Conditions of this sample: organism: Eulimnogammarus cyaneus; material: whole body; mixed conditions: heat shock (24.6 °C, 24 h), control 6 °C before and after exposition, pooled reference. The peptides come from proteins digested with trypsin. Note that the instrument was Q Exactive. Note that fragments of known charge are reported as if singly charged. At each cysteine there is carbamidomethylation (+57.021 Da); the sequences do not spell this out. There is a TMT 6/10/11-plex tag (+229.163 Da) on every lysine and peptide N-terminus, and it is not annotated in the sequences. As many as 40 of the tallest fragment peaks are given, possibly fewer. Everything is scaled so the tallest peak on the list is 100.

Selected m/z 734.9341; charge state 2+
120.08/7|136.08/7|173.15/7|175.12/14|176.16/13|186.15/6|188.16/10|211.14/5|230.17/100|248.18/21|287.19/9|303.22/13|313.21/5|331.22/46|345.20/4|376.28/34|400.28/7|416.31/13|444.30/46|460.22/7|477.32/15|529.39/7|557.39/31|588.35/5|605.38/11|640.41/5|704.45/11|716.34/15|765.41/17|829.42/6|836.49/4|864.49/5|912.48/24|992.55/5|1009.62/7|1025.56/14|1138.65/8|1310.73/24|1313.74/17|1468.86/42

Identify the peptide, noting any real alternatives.
TIIFCQTK, probability 99%

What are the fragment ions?
120.08,imm F
230.17,intact tag
303.22,a1+
331.22,b1+
376.28,y1+
416.31,a2+
444.30,b2+
477.32,y2+
529.39,a3+
557.39,b3+
588.35,y3-NH3+
605.38,y3+
704.45,b4+
765.41,y4+
836.49,a5+
864.49,b5+
912.48,y5+
992.55,b6+
1025.56,y6+
1138.65,y7+
1468.86,prec+

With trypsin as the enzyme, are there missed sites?
Zero.